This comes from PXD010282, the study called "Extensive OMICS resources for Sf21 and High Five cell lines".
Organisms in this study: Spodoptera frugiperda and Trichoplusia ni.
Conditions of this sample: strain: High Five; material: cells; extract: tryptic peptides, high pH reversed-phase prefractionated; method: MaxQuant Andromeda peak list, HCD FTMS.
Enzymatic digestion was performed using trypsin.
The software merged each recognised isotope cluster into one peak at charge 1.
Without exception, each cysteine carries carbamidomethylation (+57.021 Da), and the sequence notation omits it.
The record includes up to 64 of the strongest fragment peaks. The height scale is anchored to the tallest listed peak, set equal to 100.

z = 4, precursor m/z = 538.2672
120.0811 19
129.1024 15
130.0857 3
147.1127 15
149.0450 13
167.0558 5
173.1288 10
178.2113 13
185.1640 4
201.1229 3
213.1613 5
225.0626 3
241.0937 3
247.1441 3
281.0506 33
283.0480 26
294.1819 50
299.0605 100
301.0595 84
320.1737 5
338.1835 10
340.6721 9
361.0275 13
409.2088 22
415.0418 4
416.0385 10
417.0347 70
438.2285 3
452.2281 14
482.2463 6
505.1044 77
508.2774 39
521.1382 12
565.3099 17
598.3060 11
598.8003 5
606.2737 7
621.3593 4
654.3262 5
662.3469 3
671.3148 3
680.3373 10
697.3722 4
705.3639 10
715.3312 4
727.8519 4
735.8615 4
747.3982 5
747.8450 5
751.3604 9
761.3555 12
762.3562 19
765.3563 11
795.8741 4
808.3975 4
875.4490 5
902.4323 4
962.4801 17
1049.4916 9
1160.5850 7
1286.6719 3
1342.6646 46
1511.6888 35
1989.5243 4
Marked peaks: 120.0811 [immonium F]; 129.1024 [y1-H2O]; 130.0857 [y1-NH3]; 147.1127 [y1]; 173.1288 [a2]; 201.1229 [b2]; 294.1819 [y2]; 320.1737 [b3-H2O]; 338.1835 [b3]; 340.6721 [b7++]; 409.2088 [y3]; 452.2281 [b5]; 508.2774 [y4]; 565.3099 [b6]; 598.3060 [y10++]; 621.3593 [y5]; 671.3148 [b12++]; 680.3373 [b7]; 735.8615 [y12++]; 765.3563 [b14++]; 808.3975 [b8]; 1342.6646 [y11]; 1511.6888 [b14-H2O]
Best match: SLHGGIDQFDRDSTIVDFK
P(correct): 99%
Calculated monoisotopic mass: 2149.0440 Da
Precursor mass error: -2.0 ppm
Share of listed intensity explained: 36%
Cleavages seen: 13 of 18
Observed mass: 2149.040 Da
Stretches of unproven order: S1-L2, D10-D12, S13-T14